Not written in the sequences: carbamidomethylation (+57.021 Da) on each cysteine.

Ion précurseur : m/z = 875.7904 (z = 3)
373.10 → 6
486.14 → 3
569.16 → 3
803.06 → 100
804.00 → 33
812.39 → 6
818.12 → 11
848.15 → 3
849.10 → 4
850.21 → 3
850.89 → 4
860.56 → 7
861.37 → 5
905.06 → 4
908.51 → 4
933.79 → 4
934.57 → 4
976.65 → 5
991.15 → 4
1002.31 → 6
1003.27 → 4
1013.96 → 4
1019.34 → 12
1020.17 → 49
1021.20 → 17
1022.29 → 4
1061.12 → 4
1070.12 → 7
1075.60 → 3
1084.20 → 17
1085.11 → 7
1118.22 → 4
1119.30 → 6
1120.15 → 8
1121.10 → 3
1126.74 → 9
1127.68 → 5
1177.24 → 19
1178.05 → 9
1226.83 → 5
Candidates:
- ATVDAEGNFDPRPVETLNVIIPEK via the M+1 peak, probable
Molecular formula: C116H186N30O39
Calculated monoisotopic mass: 2623.3493 Da
Share of listed intensity explained: 53%
Bond coverage: 10 of 23
Precursor neutral mass: 2624.349 Da (M+1 peak)
Labelled peaks: 373.10 = y3; 486.14 = y4; 812.39 = y7; 803.06 = y14^2; 860.56 = y15^2; 991.15 = y17^2; 1019.34 = y18^2; 1084.20 = y19^2; 1177.24 = y21^2; 1226.83 = y22^2; 818.12 = y22^3; 1070.12 = b20^2; 1126.74 = b21^2; 908.51 = y8-17; 569.16 = b6-18; 1002.31 = b10-18

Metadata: Protease for the digest: trypsin. The fragments were produced by CID. Low-resolution MS/MS; allow 0.5 m/z on fragment masses.